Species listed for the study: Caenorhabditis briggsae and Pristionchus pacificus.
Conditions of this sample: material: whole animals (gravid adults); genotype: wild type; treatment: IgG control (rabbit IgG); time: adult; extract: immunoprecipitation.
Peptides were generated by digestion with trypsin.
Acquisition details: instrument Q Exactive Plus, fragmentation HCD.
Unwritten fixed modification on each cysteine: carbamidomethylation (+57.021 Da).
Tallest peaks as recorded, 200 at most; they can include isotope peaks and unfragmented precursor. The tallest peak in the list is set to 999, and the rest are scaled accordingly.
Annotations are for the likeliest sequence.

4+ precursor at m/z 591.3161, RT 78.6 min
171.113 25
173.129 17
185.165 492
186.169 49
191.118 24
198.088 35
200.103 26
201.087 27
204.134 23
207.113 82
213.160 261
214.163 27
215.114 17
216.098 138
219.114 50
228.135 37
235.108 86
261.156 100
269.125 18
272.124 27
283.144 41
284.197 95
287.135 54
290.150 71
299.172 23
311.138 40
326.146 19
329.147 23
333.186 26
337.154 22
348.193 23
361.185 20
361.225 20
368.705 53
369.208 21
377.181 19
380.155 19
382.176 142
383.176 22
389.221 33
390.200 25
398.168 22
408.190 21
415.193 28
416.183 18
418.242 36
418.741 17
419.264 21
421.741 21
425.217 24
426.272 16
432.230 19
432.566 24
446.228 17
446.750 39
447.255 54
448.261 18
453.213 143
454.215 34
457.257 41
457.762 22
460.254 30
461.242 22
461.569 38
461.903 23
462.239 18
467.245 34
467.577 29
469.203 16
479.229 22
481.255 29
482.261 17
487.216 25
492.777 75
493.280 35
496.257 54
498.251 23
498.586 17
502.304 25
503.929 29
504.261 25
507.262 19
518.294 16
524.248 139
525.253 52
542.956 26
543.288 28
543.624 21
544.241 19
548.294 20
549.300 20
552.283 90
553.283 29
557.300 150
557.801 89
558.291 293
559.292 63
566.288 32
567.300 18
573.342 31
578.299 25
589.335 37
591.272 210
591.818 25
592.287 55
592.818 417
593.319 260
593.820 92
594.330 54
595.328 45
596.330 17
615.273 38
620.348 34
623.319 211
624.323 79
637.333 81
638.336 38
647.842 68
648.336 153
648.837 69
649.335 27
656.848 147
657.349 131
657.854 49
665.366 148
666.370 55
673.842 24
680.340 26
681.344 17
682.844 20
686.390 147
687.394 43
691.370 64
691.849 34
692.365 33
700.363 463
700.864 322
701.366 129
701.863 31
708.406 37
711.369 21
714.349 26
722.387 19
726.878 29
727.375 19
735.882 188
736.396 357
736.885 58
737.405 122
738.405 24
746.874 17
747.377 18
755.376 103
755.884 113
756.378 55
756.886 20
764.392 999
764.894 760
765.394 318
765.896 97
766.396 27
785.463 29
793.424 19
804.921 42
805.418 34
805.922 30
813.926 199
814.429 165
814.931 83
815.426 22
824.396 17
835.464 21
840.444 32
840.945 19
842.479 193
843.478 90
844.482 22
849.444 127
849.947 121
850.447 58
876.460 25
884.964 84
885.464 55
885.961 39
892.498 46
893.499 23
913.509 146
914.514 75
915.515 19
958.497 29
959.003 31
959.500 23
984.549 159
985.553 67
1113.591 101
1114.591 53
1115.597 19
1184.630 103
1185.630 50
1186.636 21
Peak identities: 764.392 -> y17 2+; 764.894 -> y17 2+ 13C; 185.165 -> a2; 700.363 -> y15 2+; 736.396 -> b7; 700.864 -> y15 2+ 13C; 765.394 -> y17 2+ 13C2; 558.291 -> y6; 213.160 -> b2; 813.926 -> y18 2+; 842.479 -> y9; 735.882 -> y16 2+; 814.429 -> y18 2+ 13C; 984.549 -> y11; 648.336 -> y14-NH3 2+; 557.300 -> y12 2+; 665.366 -> b6; 656.848 -> y14 2+; 686.390 -> y7; 913.509 -> y10; 453.213 -> AYFA internal; 382.176 -> AYF internal; 216.098 -> SQ internal; 657.349 -> y14 2+ 13C; 701.366 -> y15 2+ 13C2; 849.444 -> y19 2+; 737.405 -> b7 13C; 849.947 -> y19 2+ 13C; 755.884 -> y17-NH3 2+; 1184.630 -> y13; 1113.591 -> y12; 261.156 -> y3; 765.896 -> y17 2+ 13C3; 284.197 -> b3; 843.478 -> y9 13C; 557.801 -> y12 2+ 13C; 235.108 -> AY internal; 884.964 -> y20 2+; 814.931 -> y18 2+ 13C2; 207.113 -> AY-CO internal; 492.777 -> y11 2+; 914.514 -> y10 13C; 290.150 -> FAA internal; 648.837 -> y14-NH3 2+ 13C; 647.842 -> y14-H2O 2+; 985.553 -> y11 13C; 559.292 -> y6 13C; 850.447 -> y19 2+ 13C2; 666.370 -> b6 13C; 756.378 -> y17-NH3 2+ 13C; 885.464 -> y20 2+ 13C; 287.135 -> ASQ internal; 594.330 -> b5; 1114.591 -> y12 13C; 219.114 -> FA internal; 1185.630 -> y13 13C; 186.169 -> a2 13C; 657.854 -> y14 2+ 13C2; 892.498 -> b9; 687.394 -> y7 13C; 804.921 -> y18-H2O 2+; 457.257 -> y10 2+; 283.144 -> YF-CO internal; 311.138 -> YF internal; 885.961 -> y20 2+ 13C2; 708.406 -> a7; 228.135 -> AVG internal; 198.088 -> SQ-H2O internal; 493.280 -> y11 2+ 13C; 805.418 -> y18-H2O 2+ 13C; 454.215 -> AYFA internal 13C; 467.245 -> y15 3+; 691.849 -> y15-NH3 2+; 389.221 -> FAAV internal; 840.444 -> y19-H2O 2+; 701.863 -> y15 2+ 13C3; 959.003 -> y21 2+ 13C; 805.922 -> y18-H2O 2+ 13C2; 958.497 -> y21 2+; 726.878 -> y16-H2O 2+; 467.577 -> y15 3+ 13C; 543.288 -> y18 3+ 13C; 272.124 -> AEA internal; 201.087 -> AE internal; 649.335 -> y14-NH3 2+ 13C2; 214.163 -> b2 13C; 542.956 -> y18 3+; 200.103 -> QA internal; 390.200 -> y4; 171.113 -> AV internal; 191.118 -> FA-CO internal; 738.405 -> b7 13C2; 959.500 -> y21 2+ 13C2; 893.499 -> b9 13C; 329.147 -> QAE internal; 348.193 -> IAY internal; 299.172 -> AAVG internal; 204.134 -> y2; 457.762 -> y10 2+ 13C; 815.426 -> y18 2+ 13C3; 383.176 -> AYF internal 13C; 844.482 -> y9 13C2; 421.741 -> y9 2+; 1186.636 -> y13 13C2; 835.464 -> b8; 543.624 -> y18 3+ 13C2; 756.886 -> y17-NH3 2+ 13C2; 548.294 -> y12-H2O 2+; 915.515 -> y10 13C2; 727.375 -> y16-H2O 2+ 13C; 1115.597 -> y12 13C2; 840.945 -> y19-H2O 2+ 13C; 269.125 -> ASQ-H2O internal
Assignment: VIAYFAAVGASQAEAAGVKPAEGGK
Confidence: near certain
Modifications: none
Molecular formula: C106H168N28O33
Precursor mass error: +1.0 ppm
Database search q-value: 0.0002
Organism: Pristionchus pacificus
Residues the ladder does not order: V1-I2, G17-V18, P20-A21, G24-K25